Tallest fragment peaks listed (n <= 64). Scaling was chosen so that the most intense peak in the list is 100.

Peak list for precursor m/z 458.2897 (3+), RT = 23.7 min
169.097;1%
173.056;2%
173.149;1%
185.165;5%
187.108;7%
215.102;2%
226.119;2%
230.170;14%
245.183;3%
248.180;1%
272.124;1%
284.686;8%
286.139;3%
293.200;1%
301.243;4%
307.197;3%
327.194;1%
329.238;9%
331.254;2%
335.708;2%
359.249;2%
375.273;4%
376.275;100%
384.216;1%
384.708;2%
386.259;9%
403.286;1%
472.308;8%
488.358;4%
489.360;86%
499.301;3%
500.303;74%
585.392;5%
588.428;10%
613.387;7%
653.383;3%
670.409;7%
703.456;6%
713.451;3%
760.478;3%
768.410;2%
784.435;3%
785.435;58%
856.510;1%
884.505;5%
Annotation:
| m/z | ion |
|---|---|
| 376.275 | y(1) +K[TMT6plex] |
| 489.360 | y(2) +I |
| 245.183 | y(2)^2 |
| 588.428 | y(3) +V |
| 703.456 | y(4) +D |
| 760.478 | y(5) +G |
| 329.238 | b(1) +[TMT6plex]-V |
| 386.259 | b(2) +G |
| 500.303 | b(3) +N |
| 613.387 | b(4) +L |
| 670.409 | b(5) +G |
| 785.435 | b(6) +D |
| 884.505 | b(7) +V |
| 359.249 | y(1)-NH3 |
| 653.383 | b(5)-NH3 |
| 768.410 | b(6)-NH3 |
| 301.243 | a(1) |
| 472.308 | a(3) |
| 585.392 | a(4) |
| 856.510 | a(7) |
| 173.056 | GD internal |
| 187.108 | DV-CO internal |
| 215.102 | DV internal |
| 272.124 | GDV internal |
| 286.139 | LGD internal |
| 230.170 | tag ion |
Candidate peptides: {"[TMT6plex]-VGNLGDVIK[TMT6plex]": "very high, 99%"}
Calculated mass: 1371.8491 Da; Error: -1.4 ppm; Bonds covered: 8 of 8; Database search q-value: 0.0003; From protein: 60S ribosomal protein L22-like protein (CTHT_0052850, G0SDS8)

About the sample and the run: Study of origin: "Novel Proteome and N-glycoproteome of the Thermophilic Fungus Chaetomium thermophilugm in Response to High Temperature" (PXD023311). The sample originates from Thermochaetoides thermophila. The peptides come from proteins digested with trypsin. Peptides were fragmented with HCD and the spectra were recorded on Q Exactive Plus.